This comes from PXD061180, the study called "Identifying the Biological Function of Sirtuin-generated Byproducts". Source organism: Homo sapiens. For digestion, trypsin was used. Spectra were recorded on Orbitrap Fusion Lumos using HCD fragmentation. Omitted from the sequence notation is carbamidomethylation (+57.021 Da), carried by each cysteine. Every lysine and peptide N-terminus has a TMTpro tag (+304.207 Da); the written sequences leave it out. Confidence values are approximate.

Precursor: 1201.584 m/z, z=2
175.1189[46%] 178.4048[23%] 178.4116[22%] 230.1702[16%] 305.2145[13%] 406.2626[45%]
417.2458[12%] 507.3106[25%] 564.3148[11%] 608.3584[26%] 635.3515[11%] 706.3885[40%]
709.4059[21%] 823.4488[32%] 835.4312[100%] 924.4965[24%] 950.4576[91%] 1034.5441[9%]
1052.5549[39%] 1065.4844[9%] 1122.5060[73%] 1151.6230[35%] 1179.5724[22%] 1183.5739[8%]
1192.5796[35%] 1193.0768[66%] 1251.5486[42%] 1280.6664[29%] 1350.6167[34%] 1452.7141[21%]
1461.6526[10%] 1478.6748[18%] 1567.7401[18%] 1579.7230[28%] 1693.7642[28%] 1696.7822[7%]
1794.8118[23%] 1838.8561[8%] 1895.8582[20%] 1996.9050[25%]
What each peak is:
- 175.1189: y1
- 417.2458: y3
- 564.3148: y4
- 635.3515: y5
- 706.3885: y6
- 835.4312: y7
- 950.4576: y8
- 1065.4844: y9
- 1122.5060: y10
- 1251.5486: y11
- 1350.6167: y12
- 1478.6748: y13
- 1579.7230: y14
- 1693.7642: y15
- 1794.8118: y16
- 1895.8582: y17
- 1996.9050: y18
- 406.2626: b1
- 507.3106: b2
- 608.3584: b3
- 709.4059: b4
- 823.4488: b5
- 924.4965: b6
- 1052.5549: b7
- 1151.6230: b8
- 1280.6664: b9
- 1452.7141: b11
- 1567.7401: b12
- 1696.7822: b13
- 1838.8561: b15
- 1461.6526: y13-NH3
- 1034.5441: b7-H2O
- 1192.5796: precursor-H2O^2+
- 1193.0768: precursor-NH3^2+
- 305.2145: cleaved tag
Proposed sequence: TTTTNTQVEGDDEAAFLER - 99%
Modified residues: only the fixed ones
Monoisotopic mass: 2401.1570 Da
Explained intensity: 92%
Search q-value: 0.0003
Protein: Caldesmon (CALD1, Q05682)
Protein's organism: Homo sapiens
Measured neutral mass: 2401.153 Da
Residues whose order the peaks leave open: L17-E18